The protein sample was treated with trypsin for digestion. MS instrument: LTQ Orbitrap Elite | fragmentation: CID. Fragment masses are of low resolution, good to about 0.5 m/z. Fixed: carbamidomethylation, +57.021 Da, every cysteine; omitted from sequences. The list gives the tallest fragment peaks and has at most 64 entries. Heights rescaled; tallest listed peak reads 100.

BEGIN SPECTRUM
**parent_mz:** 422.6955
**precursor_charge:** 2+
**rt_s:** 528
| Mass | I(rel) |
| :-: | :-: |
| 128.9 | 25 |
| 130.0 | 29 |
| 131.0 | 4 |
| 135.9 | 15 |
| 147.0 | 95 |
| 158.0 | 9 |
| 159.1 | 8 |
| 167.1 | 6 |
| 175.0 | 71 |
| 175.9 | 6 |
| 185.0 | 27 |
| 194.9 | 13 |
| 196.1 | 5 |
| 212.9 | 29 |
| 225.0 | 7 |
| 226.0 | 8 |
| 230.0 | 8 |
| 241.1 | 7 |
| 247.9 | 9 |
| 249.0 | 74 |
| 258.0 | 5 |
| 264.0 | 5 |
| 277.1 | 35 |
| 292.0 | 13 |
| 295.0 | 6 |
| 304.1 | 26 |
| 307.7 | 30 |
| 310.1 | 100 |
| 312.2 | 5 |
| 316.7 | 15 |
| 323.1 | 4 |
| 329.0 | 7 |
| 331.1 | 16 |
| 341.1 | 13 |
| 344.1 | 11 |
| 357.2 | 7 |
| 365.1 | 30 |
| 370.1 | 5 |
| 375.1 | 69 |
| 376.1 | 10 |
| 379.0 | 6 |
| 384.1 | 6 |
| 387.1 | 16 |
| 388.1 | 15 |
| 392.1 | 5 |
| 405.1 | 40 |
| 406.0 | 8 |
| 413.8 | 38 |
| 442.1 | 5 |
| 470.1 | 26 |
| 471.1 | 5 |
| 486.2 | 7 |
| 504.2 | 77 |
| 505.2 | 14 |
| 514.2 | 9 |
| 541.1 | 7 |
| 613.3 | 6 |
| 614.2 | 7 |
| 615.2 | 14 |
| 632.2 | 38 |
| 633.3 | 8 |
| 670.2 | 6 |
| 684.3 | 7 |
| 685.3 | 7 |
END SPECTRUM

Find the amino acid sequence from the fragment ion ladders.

Charge 2+ and m/z 422.6955 put the neutral mass of the precursor at 843.376 Da.

y series, reading in from the C-terminus, initial value water plus a proton (19.018):
y1 175.0: +156.0 = R
y2 304.1: +129.1 = E
y3 375.1: +71.0 = A
y4 504.2: +129.1 = E
y5 632.2: +128.0 = K/Q
What remains between the final y ion and the whole peptide (MH+)? 212.2 = perhaps D + P, or L/I + V (order unknown)

b series, read from the N-terminus, beginning at a proton (1.007):
b2 212.9: +211.9 = perhaps D + P, or L/I + V (order unknown)
b3 341.1: +128.2 = K/Q
b4 470.1: +129.0 = E
b5 541.1: +71.0 = A
b6 670.2: +129.1 = E
What remains between the final b ion and the whole peptide (MH+, less water)? 156.2 = R

So far the sequence reads [gap 211.9](K/Q)EAER, with masses in place of the unread parts.

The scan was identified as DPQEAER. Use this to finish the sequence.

Gap 211.9 -> DP (212.080)
The whole peptide comes to 843.372 Da, against 843.376 measured.

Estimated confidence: confident, 99%
Peak labels: 175.0: y1, 304.1: y2, 375.1: y3, 504.2: y4, 632.2: y5, 316.7: y5++, 365.1: y6++, 212.9: b2, 341.1: b3, 470.1: b4, 541.1: b5, 670.2: b6, 158.0: y1-NH3, 357.2: y3-H2O, 486.2: y4-H2O, 614.2: y5-H2O, 615.2: y5-NH3, 194.9: b2-H2O, 323.1: b3-H2O, 185.0: a2, 442.1: a4, 413.8: precursor-H2O++, 376.1: y3 isotope, 471.1: b4 isotope, 505.2: y4 isotope, 633.3: y5 isotope